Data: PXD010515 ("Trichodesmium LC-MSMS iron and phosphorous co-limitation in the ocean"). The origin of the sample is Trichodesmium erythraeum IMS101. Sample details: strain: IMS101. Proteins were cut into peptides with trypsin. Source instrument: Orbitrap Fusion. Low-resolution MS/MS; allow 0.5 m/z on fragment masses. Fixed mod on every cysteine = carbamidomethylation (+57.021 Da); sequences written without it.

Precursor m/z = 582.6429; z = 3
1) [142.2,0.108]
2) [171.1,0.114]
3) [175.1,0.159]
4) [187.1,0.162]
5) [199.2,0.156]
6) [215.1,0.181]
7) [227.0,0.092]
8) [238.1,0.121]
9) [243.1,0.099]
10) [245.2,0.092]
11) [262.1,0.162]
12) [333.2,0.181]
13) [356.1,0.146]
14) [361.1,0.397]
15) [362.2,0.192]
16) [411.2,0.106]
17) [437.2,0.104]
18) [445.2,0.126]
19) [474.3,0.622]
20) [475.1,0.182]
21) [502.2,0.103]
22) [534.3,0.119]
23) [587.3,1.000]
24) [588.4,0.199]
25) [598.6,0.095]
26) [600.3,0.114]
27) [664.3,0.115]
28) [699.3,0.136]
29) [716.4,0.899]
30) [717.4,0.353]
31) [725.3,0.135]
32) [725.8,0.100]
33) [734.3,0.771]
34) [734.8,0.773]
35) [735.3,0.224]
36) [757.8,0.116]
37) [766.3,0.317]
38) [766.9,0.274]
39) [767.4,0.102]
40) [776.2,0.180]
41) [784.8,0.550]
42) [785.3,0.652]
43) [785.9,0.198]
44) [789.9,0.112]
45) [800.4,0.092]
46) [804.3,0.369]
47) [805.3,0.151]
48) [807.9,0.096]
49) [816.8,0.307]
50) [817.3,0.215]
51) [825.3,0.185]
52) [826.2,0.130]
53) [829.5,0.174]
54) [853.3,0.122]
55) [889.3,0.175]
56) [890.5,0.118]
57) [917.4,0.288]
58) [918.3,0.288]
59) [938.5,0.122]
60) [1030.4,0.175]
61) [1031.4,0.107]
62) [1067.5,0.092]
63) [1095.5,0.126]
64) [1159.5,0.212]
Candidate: LTGM(+15.99)EFSLLELLVSR with a sodium ion in place of a proton (+21.982 Da) (unlocalised)
Confidence: highly likely, 90%
Measured neutral mass: 1744.907 Da
Explained peaks:
1) [142.2,0.108] (?)
2) [171.1,0.114] (?)
3) [175.1,0.159] (y1)
4) [187.1,0.162] (a2)
5) [199.2,0.156] (?)
6) [215.1,0.181] (b2)
7) [227.0,0.092] (?)
8) [238.1,0.121] (?)
9) [243.1,0.099] (?)
10) [245.2,0.092] (?)
11) [262.1,0.162] (y2)
12) [333.2,0.181] (?)
13) [356.1,0.146] (?)
14) [361.1,0.397] (y3)
15) [362.2,0.192] (?)
16) [411.2,0.106] (?)
17) [437.2,0.104] (?)
18) [445.2,0.126] (?)
19) [474.3,0.622] (y4)
20) [475.1,0.182] (y4 iso1)
21) [502.2,0.103] (?)
22) [534.3,0.119] (?)
23) [587.3,1.000] (y5)
24) [588.4,0.199] (y5 iso1)
25) [598.6,0.095] (?)
26) [600.3,0.114] (?)
27) [664.3,0.115] (y11++)
28) [699.3,0.136] (y6-NH3)
29) [716.4,0.899] (y6)
30) [717.4,0.353] (y6 iso1)
31) [725.3,0.135] (?)
32) [725.8,0.100] (?)
33) [734.3,0.771] (?)
34) [734.8,0.773] (?)
35) [735.3,0.224] (?)
36) [757.8,0.116] (?)
37) [766.3,0.317] (y13++)
38) [766.9,0.274] (?)
39) [767.4,0.102] (?)
40) [776.2,0.180] (?)
41) [784.8,0.550] (?)
42) [785.3,0.652] (?)
43) [785.9,0.198] (?)
44) [789.9,0.112] (?)
45) [800.4,0.092] (?)
46) [804.3,0.369] (b7)
47) [805.3,0.151] (b7 iso1)
48) [807.9,0.096] (?)
49) [816.8,0.307] (y14++)
50) [817.3,0.215] (?)
51) [825.3,0.185] (?)
52) [826.2,0.130] (?)
53) [829.5,0.174] (y7)
54) [853.3,0.122] (?)
55) [889.3,0.175] (?)
56) [890.5,0.118] (?)
57) [917.4,0.288] (b8)
58) [918.3,0.288] (?)
59) [938.5,0.122] (?)
60) [1030.4,0.175] (b9)
61) [1031.4,0.107] (b9 iso1)
62) [1067.5,0.092] (?)
63) [1095.5,0.126] (?)
64) [1159.5,0.212] (b10)